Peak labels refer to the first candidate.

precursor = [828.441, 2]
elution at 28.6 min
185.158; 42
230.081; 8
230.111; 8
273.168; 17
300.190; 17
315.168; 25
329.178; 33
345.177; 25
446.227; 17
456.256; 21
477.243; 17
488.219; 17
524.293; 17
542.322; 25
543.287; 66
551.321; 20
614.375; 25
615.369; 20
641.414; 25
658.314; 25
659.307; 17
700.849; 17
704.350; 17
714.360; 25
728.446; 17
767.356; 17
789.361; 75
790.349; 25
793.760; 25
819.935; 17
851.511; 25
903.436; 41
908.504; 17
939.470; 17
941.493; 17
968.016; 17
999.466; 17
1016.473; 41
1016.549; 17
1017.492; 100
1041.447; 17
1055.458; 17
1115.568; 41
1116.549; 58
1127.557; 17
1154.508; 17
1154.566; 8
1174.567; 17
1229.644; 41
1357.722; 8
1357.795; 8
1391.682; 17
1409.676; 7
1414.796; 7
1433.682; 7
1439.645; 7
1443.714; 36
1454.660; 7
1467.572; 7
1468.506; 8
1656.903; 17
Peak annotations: {"y4": 456.26, "y5": 543.29, "y6": 658.31, "y7": 789.36, "y9": 1016.47, "y10": 1115.57, "y13": 1443.71, "b3": 300.19, "y9-NH3": 999.47, "precursor-NH3²⁺": 819.94, "int. VSQ": 315.17, "int. SQL": 329.18}
Candidate sequences:
* LVSQLVNLMDSPSPR: 0.99
Modified residues: none; Chemical formula: C71H122N20O23S; Monoisotopic mass: 1654.8712 Da; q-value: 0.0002; Measured neutral mass: 1654.867 Da

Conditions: Sample conditions: organism: Schwanniomyces etchellsii; strain: CECT 11406; material: yeast cells. The sample was digested using trypsin. The mass spectrometer used for acquisition was TripleTOF 6600+.